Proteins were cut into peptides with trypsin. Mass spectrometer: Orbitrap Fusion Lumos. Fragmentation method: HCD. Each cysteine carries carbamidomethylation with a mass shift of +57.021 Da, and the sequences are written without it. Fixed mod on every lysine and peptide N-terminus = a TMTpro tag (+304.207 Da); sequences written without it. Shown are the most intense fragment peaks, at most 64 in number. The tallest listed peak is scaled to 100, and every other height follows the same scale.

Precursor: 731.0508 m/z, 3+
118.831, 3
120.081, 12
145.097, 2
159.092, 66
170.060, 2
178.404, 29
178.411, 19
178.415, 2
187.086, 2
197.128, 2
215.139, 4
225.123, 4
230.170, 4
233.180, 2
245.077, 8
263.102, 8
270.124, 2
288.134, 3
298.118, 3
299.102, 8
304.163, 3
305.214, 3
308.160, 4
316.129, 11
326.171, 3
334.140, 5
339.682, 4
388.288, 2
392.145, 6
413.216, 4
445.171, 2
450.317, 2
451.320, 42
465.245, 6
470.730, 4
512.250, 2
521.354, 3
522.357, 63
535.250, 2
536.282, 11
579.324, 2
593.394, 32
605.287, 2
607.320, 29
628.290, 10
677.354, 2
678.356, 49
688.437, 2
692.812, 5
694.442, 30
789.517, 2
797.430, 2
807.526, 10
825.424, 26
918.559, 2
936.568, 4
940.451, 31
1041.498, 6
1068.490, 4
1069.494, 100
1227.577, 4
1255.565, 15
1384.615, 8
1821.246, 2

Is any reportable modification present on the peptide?
Negative.

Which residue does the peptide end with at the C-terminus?
Lysine [K].

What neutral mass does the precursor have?
The calculation (m/z − 1.00728) × 3 returns 2190.131 Da.

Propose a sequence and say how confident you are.
CAAAFDEWELTAAK [high]

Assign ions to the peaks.
120.08 is immonium F, 159.09 is immonium W, 197.13 is internal-LT-H2O, 215.14 is internal-LT, 245.08 is internal-DE, 263.10 is internal-FD, 288.13 is internal-EW-CO, 298.12 is internal-EW-H2O, 305.21 is tag ion, 316.13 is internal-EW, 334.14 is internal-AFD, 392.15 is internal-FDE, 445.17 is internal-EWE, 451.32 is y1, 465.25 is b1, 522.36 is y2, 536.28 is b2, 579.32 is a3, 593.39 is y3, 607.32 is b3, 678.36 is b4, 694.44 is y4, 789.52 is y5-H2O, 797.43 is a5, 807.53 is y5, 825.42 is b5, 918.56 is y6-H2O, 936.57 is y6, 940.45 is b6, 1041.50 is a7, 1069.49 is b7, 1227.58 is a8, 1255.57 is b8, 1384.62 is b9

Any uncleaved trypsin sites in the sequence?
No site was missed.